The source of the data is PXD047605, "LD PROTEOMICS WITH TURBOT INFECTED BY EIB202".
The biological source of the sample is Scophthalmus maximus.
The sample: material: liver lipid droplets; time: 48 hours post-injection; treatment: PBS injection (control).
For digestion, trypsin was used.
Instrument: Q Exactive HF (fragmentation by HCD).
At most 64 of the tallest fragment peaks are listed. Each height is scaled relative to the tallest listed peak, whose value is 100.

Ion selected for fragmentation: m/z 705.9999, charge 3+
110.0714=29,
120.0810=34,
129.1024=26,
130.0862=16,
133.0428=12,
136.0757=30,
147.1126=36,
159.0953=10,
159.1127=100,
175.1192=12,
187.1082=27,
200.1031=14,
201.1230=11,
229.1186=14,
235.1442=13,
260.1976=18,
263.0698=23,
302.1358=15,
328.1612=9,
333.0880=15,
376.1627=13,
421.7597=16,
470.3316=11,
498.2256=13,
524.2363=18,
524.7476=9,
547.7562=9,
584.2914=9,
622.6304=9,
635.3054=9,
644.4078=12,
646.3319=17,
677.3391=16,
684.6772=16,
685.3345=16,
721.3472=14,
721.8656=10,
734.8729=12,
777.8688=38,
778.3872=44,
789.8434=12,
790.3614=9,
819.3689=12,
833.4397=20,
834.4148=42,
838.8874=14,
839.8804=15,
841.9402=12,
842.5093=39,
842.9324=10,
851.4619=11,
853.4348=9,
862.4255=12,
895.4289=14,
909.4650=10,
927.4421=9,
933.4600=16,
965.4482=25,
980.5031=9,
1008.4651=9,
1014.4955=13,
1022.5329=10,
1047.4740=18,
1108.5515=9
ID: SVDM[Oxidation]LSDMLQEHDEPILK
Estimated probability: 0.98
Modified residues: oxidation on M4; Molecular formula: C89H146N22O33S2; Share of listed intensity explained: 38%; Cleavages seen: 10 of 17; Order taken from the database: S1-V2, S6-L9, H12-E14, P15-I16
Ion assignments:
110.0714=29 [imm. H],
120.0810=34 [unknown],
129.1024=26 [y1-H2O],
130.0862=16 [y1-NH3],
133.0428=12 [unknown],
136.0757=30 [unknown],
147.1126=36 [y1],
159.0953=10 [unknown],
159.1127=100 [a2],
175.1192=12 [unknown],
187.1082=27 [b2],
200.1031=14 [unknown],
201.1230=11 [unknown],
229.1186=14 [unknown],
235.1442=13 [unknown],
260.1976=18 [y2],
263.0698=23 [unknown],
302.1358=15 [b3],
328.1612=9 [unknown],
333.0880=15 [unknown],
376.1627=13 [unknown],
421.7597=16 [unknown],
470.3316=11 [y4],
498.2256=13 [unknown],
524.2363=18 [unknown],
524.7476=9 [unknown],
547.7562=9 [unknown],
584.2914=9 [unknown],
622.6304=9 [unknown],
635.3054=9 [unknown],
644.4078=12 [unknown],
646.3319=17 [unknown],
677.3391=16 [unknown],
684.6772=16 [unknown],
685.3345=16 [unknown],
721.3472=14 [unknown],
721.8656=10 [unknown],
734.8729=12 [unknown],
777.8688=38 [y13^2],
778.3872=44 [unknown],
789.8434=12 [unknown],
790.3614=9 [unknown],
819.3689=12 [unknown],
833.4397=20 [y7-H2O],
834.4148=42 [y14^2],
838.8874=14 [unknown],
839.8804=15 [unknown],
841.9402=12 [unknown],
842.5093=39 [unknown],
842.9324=10 [unknown],
851.4619=11 [y7],
853.4348=9 [unknown],
862.4255=12 [unknown],
895.4289=14 [unknown],
909.4650=10 [unknown],
927.4421=9 [unknown],
933.4600=16 [unknown],
965.4482=25 [y16^2],
980.5031=9 [y8],
1008.4651=9 [unknown],
1014.4955=13 [unknown],
1022.5329=10 [unknown],
1047.4740=18 [unknown],
1108.5515=9 [y9]